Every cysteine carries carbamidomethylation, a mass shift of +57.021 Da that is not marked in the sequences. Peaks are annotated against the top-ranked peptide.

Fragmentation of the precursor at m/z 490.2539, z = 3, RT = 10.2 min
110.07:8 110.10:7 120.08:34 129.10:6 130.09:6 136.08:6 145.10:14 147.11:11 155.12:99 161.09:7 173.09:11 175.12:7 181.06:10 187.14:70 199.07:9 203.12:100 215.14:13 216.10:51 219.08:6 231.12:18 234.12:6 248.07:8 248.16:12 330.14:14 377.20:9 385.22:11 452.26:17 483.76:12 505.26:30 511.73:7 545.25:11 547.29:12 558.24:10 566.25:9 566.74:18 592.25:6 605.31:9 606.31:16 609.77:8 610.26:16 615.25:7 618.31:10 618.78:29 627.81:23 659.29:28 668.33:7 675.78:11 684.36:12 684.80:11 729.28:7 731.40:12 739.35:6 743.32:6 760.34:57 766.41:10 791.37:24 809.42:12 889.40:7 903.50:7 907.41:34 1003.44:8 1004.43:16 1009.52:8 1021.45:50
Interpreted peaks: y1 +R (175.12), y4 +SNK(carb) (547.29), y5 +H (684.36), y8 +PEV (1009.52), y8^2 (505.26), y11^2 +SGT (627.81), b2 +TL (215.14), y6-17 (766.41), b7-18 (668.33), a2 (187.14), immonium H (110.07)
Ranking: {"TLSGTPEVHSNK(carb)R": "40%", "other": "60%"}
Precursor neutral mass: 1467.740 Da

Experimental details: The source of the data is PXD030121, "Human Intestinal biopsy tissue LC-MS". Sampled organism(s): Homo sapiens. Conditions of this sample: material: colon biopsy tissue; clinical group: severe ulcerative colitis; treatment: none (no infliximab history). The digestion used trypsin. Acquisition: HCD on Orbitrap Exploris 480.